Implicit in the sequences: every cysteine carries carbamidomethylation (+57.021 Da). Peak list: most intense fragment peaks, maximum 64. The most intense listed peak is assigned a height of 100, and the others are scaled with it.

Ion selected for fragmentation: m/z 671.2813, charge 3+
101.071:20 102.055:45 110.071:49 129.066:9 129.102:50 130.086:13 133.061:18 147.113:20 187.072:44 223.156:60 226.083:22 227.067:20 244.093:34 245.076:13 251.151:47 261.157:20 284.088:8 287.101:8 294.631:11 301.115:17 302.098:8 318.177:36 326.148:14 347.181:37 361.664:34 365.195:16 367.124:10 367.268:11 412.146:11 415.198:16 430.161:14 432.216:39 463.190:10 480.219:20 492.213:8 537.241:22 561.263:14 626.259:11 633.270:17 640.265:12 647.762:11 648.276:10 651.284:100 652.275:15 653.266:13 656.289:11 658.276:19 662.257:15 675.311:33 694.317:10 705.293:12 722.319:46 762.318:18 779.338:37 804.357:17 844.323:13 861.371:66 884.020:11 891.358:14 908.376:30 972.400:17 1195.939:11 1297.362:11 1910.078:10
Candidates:
- HINN(+0.98)GNAGEDQGENENGNK | 0.98
Modified residues: deamidation on N4
Error: -2.1 ppm
Bond coverage: 16 of 18
Order not shown by the fragments: H1-I2, D10-Q11
Ion assignments:
101.07	immonium Q
102.06	immonium E
110.07	immonium H
129.07	internal AG
129.10	y1-H2O
130.09	y1-NH3
147.11	y1
187.07	internal GE
223.16	a2
227.07	internal ED-H2O
244.09	internal DQ
245.08	internal ED
251.15	b2
261.16	y2
284.09	internal GED-H2O
287.10	internal NN(+0.98)G
301.12	internal DQG
302.10	internal GED
318.18	y3
326.15	b6++
347.18	b3-H2O
361.66	b7++
365.20	b3
415.20	y4-NH3
432.22	y4
463.19	b4-NH3
480.22	b4
537.24	b5
561.26	y5
633.27	b6-H2O
651.28	b6
658.28	y6-NH3
675.31	y6
705.29	b7-NH3
722.32	b7
762.32	b8-NH3
779.34	b8
804.36	y7
861.37	y8
891.36	b9-NH3
908.38	b9
972.40	y9-NH3

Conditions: Source organism: Arabidopsis thaliana. The protein sample was treated with trypsin for digestion. The mass spectrometer used was LTQ Orbitrap Elite, with HCD as the fragmentation method.